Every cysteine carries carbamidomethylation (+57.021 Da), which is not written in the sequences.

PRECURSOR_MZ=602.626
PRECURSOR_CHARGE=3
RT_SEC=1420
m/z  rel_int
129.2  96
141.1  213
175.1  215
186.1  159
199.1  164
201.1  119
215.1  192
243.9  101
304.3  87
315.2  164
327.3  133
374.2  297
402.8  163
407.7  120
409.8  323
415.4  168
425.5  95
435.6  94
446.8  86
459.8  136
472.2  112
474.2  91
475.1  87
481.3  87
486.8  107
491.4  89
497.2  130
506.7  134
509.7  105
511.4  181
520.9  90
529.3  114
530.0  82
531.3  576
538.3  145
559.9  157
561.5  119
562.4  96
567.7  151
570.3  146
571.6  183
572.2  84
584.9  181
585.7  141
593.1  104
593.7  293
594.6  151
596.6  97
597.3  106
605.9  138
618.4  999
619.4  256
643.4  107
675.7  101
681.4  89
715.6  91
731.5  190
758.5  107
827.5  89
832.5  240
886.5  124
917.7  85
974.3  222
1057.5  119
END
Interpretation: KNANGASDSETLSGAVER
Certainty: high
Competing matches: n/a
Molecular formula: C71H120N24O31
Explained intensity: 33%
What each peak is:
618.4 → y6
531.3 → y5
619.4 → y6+i
832.5 → y8
974.3 → b10
175.1 → y1
731.5 → y7
538.3 → b6-H2O or b11²⁺
529.3 → b11-H2O²⁺
643.4 → b7
474.2 → y4
304.3 → y2
481.3 → y9²⁺

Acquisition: Species sampled: Methylorubrum extorquens PA1. The sample: strain: PA1; material: bacterial cells. Protein digestion was performed with trypsin. Which instrument and fragmentation? Orbitrap Fusion and HCD. MS2 resolution: low (0.5 m/z tolerance).